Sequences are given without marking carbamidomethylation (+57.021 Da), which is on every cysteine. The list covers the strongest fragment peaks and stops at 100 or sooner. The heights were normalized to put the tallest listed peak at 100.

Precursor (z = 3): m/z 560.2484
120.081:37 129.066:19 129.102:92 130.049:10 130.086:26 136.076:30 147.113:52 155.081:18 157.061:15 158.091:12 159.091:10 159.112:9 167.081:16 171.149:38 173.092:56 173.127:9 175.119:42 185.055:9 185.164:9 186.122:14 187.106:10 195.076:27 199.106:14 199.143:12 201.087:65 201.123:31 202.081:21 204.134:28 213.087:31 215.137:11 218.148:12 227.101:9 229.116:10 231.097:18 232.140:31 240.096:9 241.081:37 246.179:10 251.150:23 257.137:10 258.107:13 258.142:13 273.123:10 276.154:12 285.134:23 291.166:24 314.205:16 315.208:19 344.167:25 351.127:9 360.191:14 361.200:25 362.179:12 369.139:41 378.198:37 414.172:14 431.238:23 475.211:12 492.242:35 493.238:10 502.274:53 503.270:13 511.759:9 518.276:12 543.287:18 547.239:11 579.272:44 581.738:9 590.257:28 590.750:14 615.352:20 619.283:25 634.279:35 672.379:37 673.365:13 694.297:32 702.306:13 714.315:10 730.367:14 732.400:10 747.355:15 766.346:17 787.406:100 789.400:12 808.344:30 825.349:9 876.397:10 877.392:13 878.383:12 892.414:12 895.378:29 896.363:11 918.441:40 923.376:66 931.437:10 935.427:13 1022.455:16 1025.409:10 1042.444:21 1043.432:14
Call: EEQIHFSNDSNSSGK, very high, 99%
Modified residues: none
Intensity explained: 33%
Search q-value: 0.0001
Residues whose order the peaks leave open: E1-I4
Matched peaks: 147.113 y1, 204.134 y2, 291.166 y3, 378.198 y4, 492.242 y5, 579.272 y6, 694.297 y7, 808.344 y8, 895.378 y9, 1042.444 y10, 590.257 y11++, 129.102 y1-H2O, 130.086 y1-NH3, 186.122 y2-H2O, 187.106 y2-NH3, 360.191 y4-H2O, 475.211 y5-NH3, 1025.409 y10-NH3, 581.738 y11-NH3++, 702.306 y13-NH3++, 241.081 b2-H2O, 369.139 b3-H2O, 619.283 b5-H2O, 766.346 b6-H2O, 231.097 a2, 120.081 F immonium

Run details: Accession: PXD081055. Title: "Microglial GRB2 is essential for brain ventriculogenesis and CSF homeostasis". Sample: Mus musculus. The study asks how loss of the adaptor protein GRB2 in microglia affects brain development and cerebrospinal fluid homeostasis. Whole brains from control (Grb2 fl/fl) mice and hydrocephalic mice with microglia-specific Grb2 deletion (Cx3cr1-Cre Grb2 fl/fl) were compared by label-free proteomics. Recorded for this sample: material: whole brain; genotype: wild type (Grb2 fl/fl control). Protease: trypsin. Setup: Q Exactive Plus, HCD.